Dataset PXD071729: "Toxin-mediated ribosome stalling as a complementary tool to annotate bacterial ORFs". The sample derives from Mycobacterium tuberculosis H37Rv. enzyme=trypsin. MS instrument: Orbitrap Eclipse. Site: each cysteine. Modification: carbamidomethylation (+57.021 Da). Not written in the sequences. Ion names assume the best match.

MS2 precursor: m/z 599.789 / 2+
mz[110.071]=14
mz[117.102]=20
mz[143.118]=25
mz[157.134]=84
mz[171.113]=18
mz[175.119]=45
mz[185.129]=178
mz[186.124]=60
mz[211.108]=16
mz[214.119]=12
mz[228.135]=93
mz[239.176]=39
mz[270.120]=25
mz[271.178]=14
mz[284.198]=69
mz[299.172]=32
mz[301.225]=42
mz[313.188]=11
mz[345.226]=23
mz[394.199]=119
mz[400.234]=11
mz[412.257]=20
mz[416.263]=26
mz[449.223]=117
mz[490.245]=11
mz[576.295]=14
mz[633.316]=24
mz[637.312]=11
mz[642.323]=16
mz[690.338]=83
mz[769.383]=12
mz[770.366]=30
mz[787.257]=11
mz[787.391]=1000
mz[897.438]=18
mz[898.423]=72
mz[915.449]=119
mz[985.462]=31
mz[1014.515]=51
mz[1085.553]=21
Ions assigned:
y2 270.12
y6 642.32
y9 985.46
b2 214.12
a2 186.12
Imm-H 110.07
Best candidate: NVDEVTASLHN
Confidence: 0.40
Precursor neutral mass: 1197.563 Da